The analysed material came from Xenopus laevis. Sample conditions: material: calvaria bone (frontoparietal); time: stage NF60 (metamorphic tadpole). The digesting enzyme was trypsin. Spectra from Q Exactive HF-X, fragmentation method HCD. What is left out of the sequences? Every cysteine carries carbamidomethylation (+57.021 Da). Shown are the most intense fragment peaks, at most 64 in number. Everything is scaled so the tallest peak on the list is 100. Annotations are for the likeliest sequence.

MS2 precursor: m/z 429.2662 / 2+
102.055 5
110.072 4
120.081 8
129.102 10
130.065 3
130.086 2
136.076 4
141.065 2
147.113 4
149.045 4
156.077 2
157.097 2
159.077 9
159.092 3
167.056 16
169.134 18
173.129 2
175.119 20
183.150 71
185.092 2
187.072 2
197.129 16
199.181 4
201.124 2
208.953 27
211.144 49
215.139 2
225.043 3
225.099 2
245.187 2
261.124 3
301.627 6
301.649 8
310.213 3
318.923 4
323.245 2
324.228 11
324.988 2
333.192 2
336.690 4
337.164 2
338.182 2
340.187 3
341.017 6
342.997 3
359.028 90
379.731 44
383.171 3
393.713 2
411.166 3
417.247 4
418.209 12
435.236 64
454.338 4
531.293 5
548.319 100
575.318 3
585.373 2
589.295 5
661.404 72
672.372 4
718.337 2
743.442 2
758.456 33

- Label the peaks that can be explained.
  136.076: imm(Y)
169.134: a2
175.119: y1
183.150: int. PI-CO
197.129: b2
211.144: int. PI
261.124: int. PY
310.213: b3
324.228: int. PIL
338.182: y2
379.731: y6^2
418.209: y3-NH3
435.236: y3
531.293: y4-NH3
548.319: y4
661.404: y5
758.456: y6

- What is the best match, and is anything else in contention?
  VPILPYR
Confidence: almost certain, 99%

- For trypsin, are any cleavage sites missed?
  Zero missed sites.

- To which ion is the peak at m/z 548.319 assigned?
  What appears at m/z 548.319 is y4, namely the last 4 residues (LPYR), charge 1+.